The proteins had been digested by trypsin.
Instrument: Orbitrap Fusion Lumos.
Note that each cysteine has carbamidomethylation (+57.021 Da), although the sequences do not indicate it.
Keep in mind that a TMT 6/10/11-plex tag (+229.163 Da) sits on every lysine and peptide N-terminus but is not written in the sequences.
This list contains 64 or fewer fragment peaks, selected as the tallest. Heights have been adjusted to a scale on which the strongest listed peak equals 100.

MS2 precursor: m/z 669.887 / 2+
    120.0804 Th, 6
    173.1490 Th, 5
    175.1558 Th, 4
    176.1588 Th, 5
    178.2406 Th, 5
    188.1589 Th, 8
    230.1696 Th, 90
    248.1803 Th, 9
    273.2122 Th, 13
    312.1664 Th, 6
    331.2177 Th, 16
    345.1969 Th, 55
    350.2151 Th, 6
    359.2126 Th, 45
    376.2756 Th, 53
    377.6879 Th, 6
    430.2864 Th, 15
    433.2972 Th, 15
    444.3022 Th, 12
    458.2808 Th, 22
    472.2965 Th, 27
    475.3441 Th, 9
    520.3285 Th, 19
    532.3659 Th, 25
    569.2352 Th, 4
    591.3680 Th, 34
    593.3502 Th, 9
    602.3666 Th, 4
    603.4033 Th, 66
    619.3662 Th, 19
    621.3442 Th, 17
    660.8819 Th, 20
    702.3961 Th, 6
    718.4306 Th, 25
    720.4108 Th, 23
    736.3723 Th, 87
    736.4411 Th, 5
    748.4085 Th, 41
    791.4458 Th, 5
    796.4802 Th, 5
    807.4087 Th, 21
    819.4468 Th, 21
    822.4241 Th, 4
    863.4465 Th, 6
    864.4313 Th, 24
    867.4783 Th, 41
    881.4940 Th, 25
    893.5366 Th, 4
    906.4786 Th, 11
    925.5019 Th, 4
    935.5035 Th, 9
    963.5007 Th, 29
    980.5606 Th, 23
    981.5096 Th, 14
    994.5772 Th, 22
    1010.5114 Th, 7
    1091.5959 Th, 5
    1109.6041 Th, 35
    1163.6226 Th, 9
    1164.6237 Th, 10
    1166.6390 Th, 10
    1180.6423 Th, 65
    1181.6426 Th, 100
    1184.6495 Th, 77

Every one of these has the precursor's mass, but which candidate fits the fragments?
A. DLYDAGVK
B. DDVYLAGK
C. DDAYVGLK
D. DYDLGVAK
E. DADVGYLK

Answer: A
Matched b and y ions per candidate: 14 for A, 6 for B, 4 for C, 6 for D and 4 for E.

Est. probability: 0.99
Interpreted peaks: 230.1696 whole tag; 345.1969 b1; 376.2756 y1; 430.2864 a2; 458.2808 b2; 475.3441 y2; 532.3659 y3; 593.3502 a3; 603.4033 y4; 621.3442 b3; 660.8819 precursor-H2O++; 718.4306 y5; 736.3723 b4; 807.4087 b5; 864.4313 b6; 881.4940 y6; 935.5035 a7; 963.5007 b7; 994.5772 y7